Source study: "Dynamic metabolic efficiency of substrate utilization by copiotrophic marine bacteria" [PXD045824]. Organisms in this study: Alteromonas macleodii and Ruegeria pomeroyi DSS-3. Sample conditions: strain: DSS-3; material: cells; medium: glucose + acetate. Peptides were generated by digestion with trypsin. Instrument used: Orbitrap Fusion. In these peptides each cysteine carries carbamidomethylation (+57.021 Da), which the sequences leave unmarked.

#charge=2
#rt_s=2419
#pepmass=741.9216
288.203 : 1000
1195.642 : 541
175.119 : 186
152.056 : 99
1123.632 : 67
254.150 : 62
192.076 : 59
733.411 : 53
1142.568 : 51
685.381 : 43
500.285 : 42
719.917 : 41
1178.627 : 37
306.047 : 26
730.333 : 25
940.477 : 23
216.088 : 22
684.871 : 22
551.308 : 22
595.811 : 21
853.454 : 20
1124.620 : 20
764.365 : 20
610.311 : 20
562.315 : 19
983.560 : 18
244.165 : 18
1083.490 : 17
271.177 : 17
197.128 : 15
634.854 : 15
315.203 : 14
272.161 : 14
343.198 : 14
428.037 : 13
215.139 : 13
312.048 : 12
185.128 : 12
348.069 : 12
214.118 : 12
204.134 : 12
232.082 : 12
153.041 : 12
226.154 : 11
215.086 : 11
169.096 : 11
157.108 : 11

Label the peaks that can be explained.
y1+ 175.119; y2+ 288.203; y4+ 500.285; y12++ 634.854; y13++ 685.381; b2+ 215.139; b3+ 272.161; b4+ 343.198; b10+ 983.560; b12+ 1195.642; y1-H2O+ 157.108; y2-NH3+ 271.177; y10-NH3++ 562.315; b2-H2O+ 197.128; b3-H2O+ 254.150; b12-NH3+ 1178.627; a3+ 244.165; a4+ 315.203; prec-NH3++ 733.411; int(AP) 169.096

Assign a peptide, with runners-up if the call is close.
LTGAPTTGKRPDIR (firm)

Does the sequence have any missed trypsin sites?
Yes: after K9 (1 in all).

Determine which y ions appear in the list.
y1, y2, y4, y12 and y13.

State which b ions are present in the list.
b2, b3, b4, b10 and b12.

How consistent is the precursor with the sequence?
The calculated m/z equals 741.9230; accordingly, the error equals -1.9 ppm.